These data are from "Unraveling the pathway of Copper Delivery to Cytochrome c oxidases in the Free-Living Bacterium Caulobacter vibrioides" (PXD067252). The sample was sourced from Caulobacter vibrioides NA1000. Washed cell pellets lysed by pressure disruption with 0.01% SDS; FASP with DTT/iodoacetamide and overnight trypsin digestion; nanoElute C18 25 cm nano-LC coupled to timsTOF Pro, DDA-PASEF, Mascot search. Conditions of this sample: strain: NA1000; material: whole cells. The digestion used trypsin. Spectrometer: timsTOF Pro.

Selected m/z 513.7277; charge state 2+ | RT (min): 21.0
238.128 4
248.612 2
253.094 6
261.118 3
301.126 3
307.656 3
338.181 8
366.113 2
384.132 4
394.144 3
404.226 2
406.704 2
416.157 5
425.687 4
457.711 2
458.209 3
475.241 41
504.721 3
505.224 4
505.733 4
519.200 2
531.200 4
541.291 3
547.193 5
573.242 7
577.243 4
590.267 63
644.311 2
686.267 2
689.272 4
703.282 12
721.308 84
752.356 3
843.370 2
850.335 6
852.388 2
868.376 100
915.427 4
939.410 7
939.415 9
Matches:
1) SAFMDHYR | 0.99
Mods: none
Formula: C45H63N13O13S
Precursor mass error: +1.9 ppm
Assignments: 253.094 int(DH) | 338.181 y2 | 384.132 int(MDH) | 394.144 int(FMD) | 416.157 int(DHY) | 425.687 y6-H2O++ | 458.209 y3-NH3 | 475.241 y3 | 504.721 precursor-H2O++ | 505.224 precursor-H2O++ iso1 | 531.200 int(FMDH) | 547.193 int(MDHY) | 573.242 y4-NH3 | 590.267 y4 | 689.272 b6 | 721.308 y5 | 868.376 y6 | 939.415 y7